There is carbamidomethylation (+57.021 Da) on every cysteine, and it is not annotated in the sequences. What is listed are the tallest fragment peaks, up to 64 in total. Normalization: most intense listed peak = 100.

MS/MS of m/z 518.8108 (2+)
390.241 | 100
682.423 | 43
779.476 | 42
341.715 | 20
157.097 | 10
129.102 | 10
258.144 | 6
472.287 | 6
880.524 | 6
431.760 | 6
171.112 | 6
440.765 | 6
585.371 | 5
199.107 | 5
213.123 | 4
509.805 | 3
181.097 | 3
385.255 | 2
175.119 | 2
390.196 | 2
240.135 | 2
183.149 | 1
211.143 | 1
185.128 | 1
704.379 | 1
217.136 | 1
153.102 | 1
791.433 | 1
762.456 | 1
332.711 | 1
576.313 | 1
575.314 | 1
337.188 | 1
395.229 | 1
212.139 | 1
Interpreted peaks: 129.102 is a2, 157.097 is b2, 171.112 is int TP-CO, 175.119 is y1, 181.097 is int TP-H2O, 183.149 is int PL-CO, 199.107 is int TP, 211.143 is int PL, 240.135 is b3-H2O, 258.144 is b3, 332.711 is y6-H2O 2+, 337.188 is b4-H2O, 341.715 is y6 2+, 385.255 is y3, 390.241 is y7 2+, 395.229 is int VTPP, 431.760 is y8-H2O 2+, 440.765 is y8 2+, 472.287 is y4, 509.805 is parent-H2O 2+, 585.371 is y5, 682.423 is y6, 762.456 is y7-NH3, 779.476 is y7, 880.524 is y8
Likeliest peptide: GVTPPLSPIR
Probability: 0.99
Modified residues: none
Chemical formula: C47H81N13O13
Error: -0.6 ppm
Intensity explained: 95%
Backbone bonds with an ion: 7 of 9
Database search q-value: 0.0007
Neutral mass: 1035.607 Da
Residues the ladder does not order: G1-V2, P8-I9

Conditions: Experimental condition: run type: standard; material: synthetic tryptic peptide pool. Note that the data were acquired on Orbitrap Fusion ETD with HCD fragmentation. Source: synthetic peptides.